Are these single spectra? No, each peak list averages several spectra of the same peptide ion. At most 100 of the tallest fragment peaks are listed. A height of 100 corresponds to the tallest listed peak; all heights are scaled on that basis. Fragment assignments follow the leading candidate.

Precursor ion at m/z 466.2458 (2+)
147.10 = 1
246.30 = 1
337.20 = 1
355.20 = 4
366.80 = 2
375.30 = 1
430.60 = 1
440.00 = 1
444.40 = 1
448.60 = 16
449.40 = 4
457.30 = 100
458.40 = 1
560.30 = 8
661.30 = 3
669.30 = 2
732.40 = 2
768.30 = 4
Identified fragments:
- y1 +K, 147.10
- y3 +EV, 375.30
- y5 +GQ, 560.30
- y6 +T, 661.30
- y7^2 +A, 366.80
- b4-NH3, 355.20
- b7-NH3, 669.30
- b8-NH3, 768.30
- p-H2O^2, 457.30
Top hit: QAATGQEVK
Probability correct: 99%
Mods: none
Chemical formula: C38H66N12O15
Monoisotopic mass: 930.4771 Da
Matched intensity: 81%
Protein: Uncharacterized mitochondrial carrier C83.13 (SPBC83.13, P78763)
Taxon: Schizosaccharomyces pombe
Order not fixed by the main ion series: Q1-A2, G5-Q6, E7-V8

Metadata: Sample from Schizosaccharomyces pombe. Peptides were fragmented with CID. Fragment m/z values are accurate only to about 0.5.